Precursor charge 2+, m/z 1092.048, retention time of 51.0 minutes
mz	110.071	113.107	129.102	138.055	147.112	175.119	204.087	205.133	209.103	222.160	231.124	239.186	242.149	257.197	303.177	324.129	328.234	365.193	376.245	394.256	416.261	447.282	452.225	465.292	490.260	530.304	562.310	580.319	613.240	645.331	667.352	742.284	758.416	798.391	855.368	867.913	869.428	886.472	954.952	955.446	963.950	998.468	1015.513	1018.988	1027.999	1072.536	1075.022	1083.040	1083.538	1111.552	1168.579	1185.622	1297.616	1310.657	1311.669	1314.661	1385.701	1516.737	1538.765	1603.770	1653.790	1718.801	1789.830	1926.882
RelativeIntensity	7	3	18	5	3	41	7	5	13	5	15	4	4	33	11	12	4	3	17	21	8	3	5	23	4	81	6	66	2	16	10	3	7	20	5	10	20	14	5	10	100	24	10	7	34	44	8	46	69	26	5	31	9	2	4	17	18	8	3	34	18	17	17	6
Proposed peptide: KKHADSMAELGEQIDNLQR, 99%
Formula: C90H151N29O32S; Calculated monoisotopic mass: 2182.0801 Da; Organism: Homo sapiens; Observed mass: 2182.081 Da
Identified fragments: 110.071 imm(H) | 175.119 y1 | 209.103 internal-HA | 239.186 b2-H2O | 242.149 internal-QI | 257.197 b2 | 303.177 y2 | 324.129 internal-HAD | 376.245 b3-H2O | 394.256 b3 | 416.261 y3 | 447.282 b4-H2O | 452.225 internal-KHAD | 465.292 b4 | 530.304 y4 | 562.310 b5-H2O | 580.319 b5 | 645.331 y5 | 667.352 b6 | 758.416 y6 | 798.391 b7 | 869.428 b8 | 886.472 y7 | 954.952 y17-H2O^2 | 955.446 y17-H2O^2 iso1 | 963.950 y17^2 | 998.468 b9 | 1015.513 y8 | 1018.988 y18-H2O^2 | 1027.999 y18^2 | 1072.536 y9 | 1083.040 precursor-H2O^2 | 1083.538 precursor-NH3^2 | 1111.552 b10 | 1168.579 b11 | 1185.622 y10 | 1297.616 b12 | 1314.661 y11 | 1385.701 y12 | 1516.737 y13 | 1538.765 b14 | 1603.770 y14 | 1653.790 b15 | 1718.801 y15 | 1789.830 y16 | 1926.882 y17

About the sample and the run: The biological source of the sample is Homo sapiens. The sample was digested using trypsin. The experiment used HCD for fragmentation.